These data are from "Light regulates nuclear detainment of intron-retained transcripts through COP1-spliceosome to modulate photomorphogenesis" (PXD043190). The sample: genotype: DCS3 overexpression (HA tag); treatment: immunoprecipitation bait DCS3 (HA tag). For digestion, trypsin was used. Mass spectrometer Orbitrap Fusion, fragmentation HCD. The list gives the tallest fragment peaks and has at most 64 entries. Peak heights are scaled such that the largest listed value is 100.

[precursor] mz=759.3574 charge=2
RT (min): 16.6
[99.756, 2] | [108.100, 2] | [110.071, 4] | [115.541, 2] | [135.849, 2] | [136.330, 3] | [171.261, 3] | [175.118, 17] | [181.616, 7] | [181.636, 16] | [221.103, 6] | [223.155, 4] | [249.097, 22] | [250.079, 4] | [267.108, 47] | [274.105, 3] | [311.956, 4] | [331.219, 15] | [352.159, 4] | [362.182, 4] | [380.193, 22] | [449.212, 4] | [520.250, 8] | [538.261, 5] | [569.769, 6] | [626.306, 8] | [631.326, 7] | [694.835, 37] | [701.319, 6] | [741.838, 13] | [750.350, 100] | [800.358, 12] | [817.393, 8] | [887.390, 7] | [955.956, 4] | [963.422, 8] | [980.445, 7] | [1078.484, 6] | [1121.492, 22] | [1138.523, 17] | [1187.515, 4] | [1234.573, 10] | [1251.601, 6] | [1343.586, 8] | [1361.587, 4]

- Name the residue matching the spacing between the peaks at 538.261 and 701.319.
  Taking the difference yields 163.058, in agreement with tyrosine (Y), residue mass 163.063.

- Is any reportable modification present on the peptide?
  No, none to report.

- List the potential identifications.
  EHISAYGEGNERR, high

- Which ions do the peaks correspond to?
  H immonium 110.071; y1 175.118; b2-H2O 249.097; b2 267.108; y2 331.219; b3-H2O 362.182; b3 380.193; b4-H2O 449.212; b5-H2O 520.250; b5 538.261; y10²⁺ 569.769; y11²⁺ 626.306; y5 631.326; y12²⁺ 694.835; b6 701.319; parent-H2O²⁺ 750.350; y7-NH3 800.358; y7 817.393; b8 887.390; y8-NH3 963.422; y8 980.445; y10-NH3 1121.492; y10 1138.523; y11-NH3 1234.573; y11 1251.601; b12 1343.586